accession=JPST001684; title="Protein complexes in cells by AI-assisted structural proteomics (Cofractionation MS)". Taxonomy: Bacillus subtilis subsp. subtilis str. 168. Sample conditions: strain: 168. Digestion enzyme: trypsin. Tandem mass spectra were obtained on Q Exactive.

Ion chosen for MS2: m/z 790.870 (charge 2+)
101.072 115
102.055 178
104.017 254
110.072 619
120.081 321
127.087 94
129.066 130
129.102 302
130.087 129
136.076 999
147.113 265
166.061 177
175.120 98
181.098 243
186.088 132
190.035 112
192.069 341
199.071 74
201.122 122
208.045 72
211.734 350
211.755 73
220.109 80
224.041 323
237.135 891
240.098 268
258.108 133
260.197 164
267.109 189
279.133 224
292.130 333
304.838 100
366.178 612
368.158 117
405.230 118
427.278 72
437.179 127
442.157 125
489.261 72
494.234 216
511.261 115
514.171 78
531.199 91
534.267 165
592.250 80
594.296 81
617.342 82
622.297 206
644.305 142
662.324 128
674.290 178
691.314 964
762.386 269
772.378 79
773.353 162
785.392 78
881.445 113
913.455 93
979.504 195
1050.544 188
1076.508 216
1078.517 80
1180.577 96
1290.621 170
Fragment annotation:
147.11 → y1
260.20 → y2
617.34 → y5
979.50 → y8
1050.54 → y9
531.20 → b5
129.10 → y1-18
130.09 → y1-17
199.07 → b2-18
514.17 → b5-17
102.06 → a1
101.07 → immonium Q
120.08 → immonium F
Best candidate: ESANEASFQNGWLK
Reliability: highly likely
Also possible: none found
Chemical formula: C69H101N19O24
Bonds covered: 5 of 13
Source protein: 2-succinylbenzoate--CoA ligase (menE, P23971)
Residues: 351-364
Taxon: Bacillus subtilis